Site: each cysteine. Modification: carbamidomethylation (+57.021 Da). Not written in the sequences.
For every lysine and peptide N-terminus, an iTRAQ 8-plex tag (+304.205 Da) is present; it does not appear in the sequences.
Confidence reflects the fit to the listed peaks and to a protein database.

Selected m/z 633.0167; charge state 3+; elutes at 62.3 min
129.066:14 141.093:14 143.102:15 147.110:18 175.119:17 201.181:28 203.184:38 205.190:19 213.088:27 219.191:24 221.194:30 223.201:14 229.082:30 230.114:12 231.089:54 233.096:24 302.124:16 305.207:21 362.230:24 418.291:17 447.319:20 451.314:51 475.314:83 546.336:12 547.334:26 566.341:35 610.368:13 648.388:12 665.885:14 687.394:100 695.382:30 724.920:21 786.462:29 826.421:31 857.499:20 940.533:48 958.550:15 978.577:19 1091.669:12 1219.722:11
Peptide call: GLPDVATIMEDK (confidence 0.99)
Mods: only the fixed ones | Formula: C69[13C]14H141N19[15N]2O26S | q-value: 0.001 | Precursor neutral mass: 1896.028 Da | Stretches of unproven order: P3-D4
Matched peaks: 451.314 [y1] | 566.341 [y2] | 695.382 [y3] | 826.421 [y4] | 362.230 [b1] | 475.314 [b2] | 687.394 [b4] | 786.462 [b5] | 857.499 [b6] | 958.550 [b7] | 940.533 [b7-H2O] | 447.319 [a2]

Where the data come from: The material is from Sus scrofa domesticus. The sample: run type: fraction series; strain: Duroc x Landrace x Large White crossbred; material: longissimus dorsi skeletal muscle; multiplexed diets: control (1.31% lysine), lysine deficiency (0.83% lysine), lysine rescue, pooled reference; fraction: 12. Digestion protease: trypsin. Instrument: Orbitrap Fusion, HCD.